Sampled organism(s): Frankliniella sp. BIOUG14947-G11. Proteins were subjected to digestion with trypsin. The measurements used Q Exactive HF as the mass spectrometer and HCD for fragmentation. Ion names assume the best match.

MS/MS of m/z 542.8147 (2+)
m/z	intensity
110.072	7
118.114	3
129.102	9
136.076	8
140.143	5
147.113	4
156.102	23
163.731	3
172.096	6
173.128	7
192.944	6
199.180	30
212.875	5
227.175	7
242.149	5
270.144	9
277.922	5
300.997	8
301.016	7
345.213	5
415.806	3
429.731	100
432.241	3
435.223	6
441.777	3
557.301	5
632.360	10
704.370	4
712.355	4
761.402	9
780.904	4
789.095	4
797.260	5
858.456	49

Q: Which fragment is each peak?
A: 147.113 is y1; 345.213 is y3; 432.241 is y4; 632.360 is y5; 761.402 is y6; 858.456 is y7; 429.731 is y7²⁺; 227.175 is b2; 129.102 is y1-H2O; 199.180 is a2; 712.355 is int(PEK[Lactyl]SPT)

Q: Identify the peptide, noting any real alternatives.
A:
- LIPEK[Lactyl]SPTK: high

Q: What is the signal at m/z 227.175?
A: The ion at m/z 227.175 is b2, corresponding to the first 2 residues (LI), charge 1+.

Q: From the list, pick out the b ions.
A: b2.

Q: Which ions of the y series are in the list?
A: y1, y3, y4, y5, y6 and y7.

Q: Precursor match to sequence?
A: Expected m/z 542.8161; deviation -2.5 ppm.